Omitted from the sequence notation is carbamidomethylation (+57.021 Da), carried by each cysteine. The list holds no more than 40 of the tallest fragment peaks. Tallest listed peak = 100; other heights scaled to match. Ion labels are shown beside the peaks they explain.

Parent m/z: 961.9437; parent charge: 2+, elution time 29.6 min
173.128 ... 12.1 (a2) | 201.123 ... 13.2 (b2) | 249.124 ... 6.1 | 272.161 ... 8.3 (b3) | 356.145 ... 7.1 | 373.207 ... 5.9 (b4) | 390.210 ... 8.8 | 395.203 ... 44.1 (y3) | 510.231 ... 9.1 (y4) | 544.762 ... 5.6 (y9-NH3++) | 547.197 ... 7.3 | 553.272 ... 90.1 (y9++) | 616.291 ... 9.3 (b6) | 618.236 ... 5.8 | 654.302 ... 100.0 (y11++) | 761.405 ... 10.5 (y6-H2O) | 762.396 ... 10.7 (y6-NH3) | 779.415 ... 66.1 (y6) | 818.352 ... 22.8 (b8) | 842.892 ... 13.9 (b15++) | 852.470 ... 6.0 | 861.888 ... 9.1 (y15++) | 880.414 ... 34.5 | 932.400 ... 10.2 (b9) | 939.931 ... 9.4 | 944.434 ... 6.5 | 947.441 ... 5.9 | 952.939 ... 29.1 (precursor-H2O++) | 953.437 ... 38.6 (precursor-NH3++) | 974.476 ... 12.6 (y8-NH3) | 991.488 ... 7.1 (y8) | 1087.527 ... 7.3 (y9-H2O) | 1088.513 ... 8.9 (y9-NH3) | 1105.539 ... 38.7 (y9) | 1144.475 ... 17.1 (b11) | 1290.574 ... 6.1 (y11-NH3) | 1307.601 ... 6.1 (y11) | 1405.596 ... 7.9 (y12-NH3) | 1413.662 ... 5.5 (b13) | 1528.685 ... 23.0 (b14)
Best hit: SLATQDSDNPDLRDRGY - 99%
Elemental formula: C78H123N25O32
Mass error: -1.9 ppm
Intensity explained: 87%
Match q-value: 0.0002
Precursor neutral mass: 1921.873 Da

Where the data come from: In terms of species, the sample is from Homo sapiens. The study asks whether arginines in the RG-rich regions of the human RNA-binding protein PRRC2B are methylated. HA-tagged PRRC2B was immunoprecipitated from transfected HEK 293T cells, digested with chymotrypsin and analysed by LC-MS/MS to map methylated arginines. Conditions of this sample: strain: HEK 293T; extract: chymotrypsin digest. The sample was digested using chymotrypsin. The peptide ions were fragmented by HCD; the mass spectrometer was Q Exactive.